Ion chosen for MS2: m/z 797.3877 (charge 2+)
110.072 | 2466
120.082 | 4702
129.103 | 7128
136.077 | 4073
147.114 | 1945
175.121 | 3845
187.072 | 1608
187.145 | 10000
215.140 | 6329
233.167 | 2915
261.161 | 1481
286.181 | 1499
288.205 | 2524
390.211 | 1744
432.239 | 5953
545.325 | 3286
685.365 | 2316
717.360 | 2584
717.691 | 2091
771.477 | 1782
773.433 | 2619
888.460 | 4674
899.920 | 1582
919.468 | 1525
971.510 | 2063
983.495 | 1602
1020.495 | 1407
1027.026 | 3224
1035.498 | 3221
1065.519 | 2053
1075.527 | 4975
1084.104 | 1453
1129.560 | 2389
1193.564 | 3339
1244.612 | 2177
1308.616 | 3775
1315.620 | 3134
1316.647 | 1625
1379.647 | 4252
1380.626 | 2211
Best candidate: TLADSAM[Oxidation]DEVIAWR [0.99]
Elemental formula: C68H108N18O24S; Precursor mass error: +6.5 ppm; Share of listed intensity explained: 43%; Bond coverage: 9 of 13; Taxon: Acididesulfobacillus acetoxydans
Annotated peaks:
110.072 | 2466 [unassigned]
120.082 | 4702 [unassigned]
129.103 | 7128 [unassigned]
136.077 | 4073 [unassigned]
147.114 | 1945 [unassigned]
175.121 | 3845 [y1]
187.072 | 1608 [unassigned]
187.145 | 10000 [a2]
215.140 | 6329 [b2]
233.167 | 2915 [unassigned]
261.161 | 1481 [unassigned]
286.181 | 1499 [b3]
288.205 | 2524 [unassigned]
390.211 | 1744 [unassigned]
432.239 | 5953 [y3]
545.325 | 3286 [y4]
685.365 | 2316 [unassigned]
717.360 | 2584 [unassigned]
717.691 | 2091 [unassigned]
771.477 | 1782 [unassigned]
773.433 | 2619 [y6]
888.460 | 4674 [y7]
899.920 | 1582 [unassigned]
919.468 | 1525 [unassigned]
971.510 | 2063 [unassigned]
983.495 | 1602 [unassigned]
1020.495 | 1407 [unassigned]
1027.026 | 3224 [unassigned]
1035.498 | 3221 [y8]
1065.519 | 2053 [unassigned]
1075.527 | 4975 [unassigned]
1084.104 | 1453 [unassigned]
1129.560 | 2389 [unassigned]
1193.564 | 3339 [y10]
1244.612 | 2177 [unassigned]
1308.616 | 3775 [y11]
1315.620 | 3134 [unassigned]
1316.647 | 1625 [unassigned]
1379.647 | 4252 [y12]
1380.626 | 2211 [unassigned]

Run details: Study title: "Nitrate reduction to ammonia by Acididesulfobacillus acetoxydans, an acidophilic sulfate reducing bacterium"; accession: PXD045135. Organism(s): Acididesulfobacillus acetoxydans. The digesting enzyme was trypsin. Setup: Orbitrap Exploris 480, HCD.